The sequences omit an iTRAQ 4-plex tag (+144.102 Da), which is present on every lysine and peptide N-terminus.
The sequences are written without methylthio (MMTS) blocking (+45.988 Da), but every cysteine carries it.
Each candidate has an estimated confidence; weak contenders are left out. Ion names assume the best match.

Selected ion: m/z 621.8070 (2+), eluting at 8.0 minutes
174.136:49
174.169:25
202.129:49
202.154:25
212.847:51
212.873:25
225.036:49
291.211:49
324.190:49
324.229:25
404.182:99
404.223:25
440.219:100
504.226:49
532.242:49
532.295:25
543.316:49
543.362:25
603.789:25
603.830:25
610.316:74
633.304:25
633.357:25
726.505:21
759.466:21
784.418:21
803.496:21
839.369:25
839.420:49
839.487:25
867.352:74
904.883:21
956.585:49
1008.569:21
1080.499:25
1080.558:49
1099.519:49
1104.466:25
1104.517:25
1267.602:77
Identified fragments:
mz,ion
291.211,y1 +K
440.219,y2 +C
610.316,y4 +IG
839.420,y7 +GAT
202.129,b1 +G
404.182,b3 +SD
532.242,b5 +GA
633.304,b6 +T
174.136,a1
Peptide candidates:
1) GSDGATIGCK | confident
Calculated monoisotopic mass: 1241.5988 Da; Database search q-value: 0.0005; Protein: Thaumatin (COLO4_26902, A0A1R3HTK6); Residues: 152-161; Protein's organism: Corchorus olitorius; Neutral mass: 1241.599 Da; Order not fixed by the main ion series: S2-D3, G4-A5, I7-G8

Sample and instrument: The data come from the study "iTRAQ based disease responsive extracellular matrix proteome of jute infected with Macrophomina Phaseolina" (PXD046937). Source species: Corchorus olitorius. The sample: run type: fraction series; material: seedling extracellular matrix; extract: CaCl2-extracted cell wall proteins; itraq mix: uninfected control (114), Macrophomina phaseolina infected 24 h (115), 48 h (116), 96 h (117); fraction: SCX fraction 3. Proteins were cut into peptides with trypsin. Run on TripleTOF 6600.